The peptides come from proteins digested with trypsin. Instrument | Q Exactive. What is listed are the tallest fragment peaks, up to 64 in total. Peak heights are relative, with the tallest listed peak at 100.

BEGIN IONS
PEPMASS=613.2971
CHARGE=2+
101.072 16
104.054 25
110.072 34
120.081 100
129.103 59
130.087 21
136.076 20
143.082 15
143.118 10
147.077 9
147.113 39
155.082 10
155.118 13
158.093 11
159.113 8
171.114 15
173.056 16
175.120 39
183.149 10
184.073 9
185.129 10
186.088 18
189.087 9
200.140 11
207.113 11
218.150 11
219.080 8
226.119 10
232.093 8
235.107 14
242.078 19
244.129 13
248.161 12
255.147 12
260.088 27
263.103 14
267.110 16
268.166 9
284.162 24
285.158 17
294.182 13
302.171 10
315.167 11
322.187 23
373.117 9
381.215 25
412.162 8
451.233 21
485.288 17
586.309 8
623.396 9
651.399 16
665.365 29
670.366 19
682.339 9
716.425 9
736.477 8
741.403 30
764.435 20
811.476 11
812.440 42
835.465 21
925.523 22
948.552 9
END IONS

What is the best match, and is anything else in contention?
  DGSMAVGQVSFK | confident, 99%

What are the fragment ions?
Q immonium 101.072, M immonium 104.054, F immonium 120.081, y(1)-18 129.103, y(1)-17 130.087, y(1) 147.113, b(2) 173.056, a(3) 232.093, b(3)-18 242.078, b(3) 260.088, int VGQ 285.158, y(2) 294.182, int QVS 315.167, b(4)-18 373.117, y(3) 381.215, y(6) 665.365, y(7) 764.435, y(8) 835.465

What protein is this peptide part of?
Coiled-coil domain-containing protein 25 (NCU06750, Q7SCC7), residues 92 to 103.

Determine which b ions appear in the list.
b2 and b3.

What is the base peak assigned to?
The annotation at m/z 120.081 is F immonium, which stands for the immonium ion of phenylalanine.

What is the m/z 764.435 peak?
m/z 764.435 = y(7); the last 7 residues (VGQVSFK), charge 1+.